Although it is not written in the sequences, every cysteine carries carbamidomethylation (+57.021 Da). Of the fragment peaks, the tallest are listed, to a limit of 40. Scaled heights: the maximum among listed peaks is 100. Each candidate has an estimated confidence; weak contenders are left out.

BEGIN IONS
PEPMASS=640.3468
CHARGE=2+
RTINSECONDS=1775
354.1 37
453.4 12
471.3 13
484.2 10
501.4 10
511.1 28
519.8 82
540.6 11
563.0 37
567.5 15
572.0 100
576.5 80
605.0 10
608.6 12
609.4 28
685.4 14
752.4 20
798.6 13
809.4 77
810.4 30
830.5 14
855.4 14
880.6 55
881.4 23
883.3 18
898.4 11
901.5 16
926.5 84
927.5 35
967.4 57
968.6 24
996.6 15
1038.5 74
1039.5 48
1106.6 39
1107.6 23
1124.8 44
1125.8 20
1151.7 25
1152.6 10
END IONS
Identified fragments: 926.5 -> b(11), 519.8 -> y(12)(2+), 576.5 -> y(13)(2+), 809.4 -> y(9), 1038.5 -> y(12), 967.4 -> y(11), 880.6 -> y(10), 1039.5 -> y(12) isotope, 1124.8 -> b(13), 1106.6 -> b(13)-H2O, 563.0 -> b(13)(2+), 354.1 -> y(3), 927.5 -> b(11) isotope, 810.4 -> y(9) isotope, 1151.7 -> y(13), 968.6 -> y(11) isotope, 881.4 -> y(10) isotope, 752.4 -> y(8), 1125.8 -> b(13) isotope, 567.5 -> y(13)-H2O(2+) or b(7)-H2O, 855.4 -> b(10), 798.6 -> b(9), 471.3 -> b(5), 453.4 -> b(5)-H2O, 484.2 -> y(11)(2+), 1152.6 -> y(13) isotope
Top candidate: KLASAGGRGGAPTH, 99%
Formula: C53H90N20O17
Calculated monoisotopic mass: 1278.6793 Da
Error: -0.2 ppm
Matched intensity: 76%
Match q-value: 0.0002
Source protein: L-2-aminoadipate reductase (lys1, P40976)
Residues: 1406-1419
Species: Schizosaccharomyces pombe
Residues whose order the peaks leave open: G7-G9, P12-T13

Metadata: Taxonomy: Schizosaccharomyces pombe OY26. Conditions of this sample: strain: oy26; material: whole cell lysate; extract: in-gel digest with GluC. The protein sample was treated with Glu-C for digestion. These are CID spectra acquired on LTQ Orbitrap Elite. The fragment scans are low resolution (about ±0.5 m/z).